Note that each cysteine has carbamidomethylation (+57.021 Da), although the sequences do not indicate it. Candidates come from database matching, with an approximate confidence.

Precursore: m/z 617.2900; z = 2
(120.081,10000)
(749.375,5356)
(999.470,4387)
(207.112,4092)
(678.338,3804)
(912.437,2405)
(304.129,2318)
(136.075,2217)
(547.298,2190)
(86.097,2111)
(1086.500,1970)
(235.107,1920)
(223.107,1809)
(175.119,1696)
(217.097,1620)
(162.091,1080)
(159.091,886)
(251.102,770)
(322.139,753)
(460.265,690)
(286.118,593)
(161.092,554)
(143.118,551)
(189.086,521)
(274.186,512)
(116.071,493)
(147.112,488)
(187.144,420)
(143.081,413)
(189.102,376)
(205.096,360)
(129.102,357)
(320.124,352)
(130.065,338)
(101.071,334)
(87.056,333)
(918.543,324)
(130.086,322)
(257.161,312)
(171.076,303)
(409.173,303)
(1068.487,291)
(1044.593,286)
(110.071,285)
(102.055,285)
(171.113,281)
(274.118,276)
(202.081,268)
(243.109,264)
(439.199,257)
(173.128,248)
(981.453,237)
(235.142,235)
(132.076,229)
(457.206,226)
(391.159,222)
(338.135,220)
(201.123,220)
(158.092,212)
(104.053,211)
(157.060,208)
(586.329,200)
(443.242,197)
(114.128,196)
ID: FSSYAMSWVR (99%)
Modified residues: none
Matched intensity: 79%
Cleavages seen: 9 of 9
Organism: Homo sapiens
Observed mass: 1232.565 Da
Labelled peaks: 120.08 (imm F) | 749.38 (y_6) | 999.47 (y_8) | 207.11 (a_2) | 678.34 (y_5) | 912.44 (y_7) | 304.13 (b_3-H2O) | 136.08 (imm Y) | 547.30 (y_4) | 1086.50 (y_9) | 235.11 (b_2) | 223.11 (SY-CO internal) | 175.12 (y_1) | 217.10 (b_2-H2O) | 159.09 (imm W) | 251.10 (SY internal) | 322.14 (b_3) | 460.27 (y_3) | 274.19 (y_2) | 320.12 (SSY-H2O internal) | 257.16 (y_2-NH3) | 409.17 (SSYA internal) | 1068.49 (y_9-H2O) | 274.12 (SW internal) | 981.45 (y_8-H2O) | 338.14 (SSY internal) | 158.09 (y_1-NH3) | 104.05 (imm M) | 443.24 (y_3-NH3)

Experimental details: Biological source: Homo sapiens. The sample: material: serum antibodies; extract: desmoglein affinity column unbound fraction; method: LC-MS/MS, Q Exactive Plus. The data were collected using HCD fragmentation.